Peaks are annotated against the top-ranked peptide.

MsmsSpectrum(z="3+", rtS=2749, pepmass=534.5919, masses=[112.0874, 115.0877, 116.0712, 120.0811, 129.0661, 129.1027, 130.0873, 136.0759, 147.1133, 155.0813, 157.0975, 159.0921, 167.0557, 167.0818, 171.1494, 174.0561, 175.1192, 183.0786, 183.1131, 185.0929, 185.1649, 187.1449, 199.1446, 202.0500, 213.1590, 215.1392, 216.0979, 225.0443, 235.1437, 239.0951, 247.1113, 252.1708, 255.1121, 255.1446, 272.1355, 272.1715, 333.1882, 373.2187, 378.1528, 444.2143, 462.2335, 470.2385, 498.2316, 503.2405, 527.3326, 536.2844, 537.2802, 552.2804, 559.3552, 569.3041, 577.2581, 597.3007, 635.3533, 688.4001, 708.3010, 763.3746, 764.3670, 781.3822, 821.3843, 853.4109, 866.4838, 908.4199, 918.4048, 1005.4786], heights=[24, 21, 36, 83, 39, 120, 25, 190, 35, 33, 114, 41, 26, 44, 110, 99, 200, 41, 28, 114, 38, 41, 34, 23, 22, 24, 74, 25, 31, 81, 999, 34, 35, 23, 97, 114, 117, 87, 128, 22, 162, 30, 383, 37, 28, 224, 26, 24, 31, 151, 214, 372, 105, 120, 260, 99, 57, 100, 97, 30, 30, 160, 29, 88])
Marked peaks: b4 (498.2316); b5 (597.3007); y6 (708.3010); y5 (577.2581); y1 (175.1192); y4 (462.2335); y8 (908.4199); a5 (569.3041); y3 (333.1882); b7 (781.3822); b7-H2O (763.3746); y7 (821.3843); b2 (272.1355); y9 (1005.4786); b7-NH3 (764.3670); y9²⁺ (503.2405); b2-NH3 (255.1121); a4 (470.2385); immonium R-NH3 (112.0874); y12³⁺ (444.2143)
Putative peptide: RDPEVPSIMDEGTR 99%
PTMs: none
Formula: C65H108N20O25S
Theoretical neutral mass: 1600.7515 Da
Error: +1.5 ppm
Explained intensity: 43%
Cleavages seen: 10 of 13
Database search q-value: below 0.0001
From protein: Transcriptional regulator, GntR family (Pden_4995, A1BC11)
Residues: 129-142
Protein's organism: Paracoccus denitrificans
Order taken from the database: R1-D2, P3-E4, G12-T13

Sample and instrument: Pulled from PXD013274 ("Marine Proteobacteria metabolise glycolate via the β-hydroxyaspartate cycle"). Sample from Paracoccus denitrificans PD1222. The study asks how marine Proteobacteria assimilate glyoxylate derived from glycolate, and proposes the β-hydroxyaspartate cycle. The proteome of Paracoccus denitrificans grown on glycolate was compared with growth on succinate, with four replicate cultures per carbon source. Peptides were generated by digestion with trypsin. The instrument in this experiment was Q Exactive.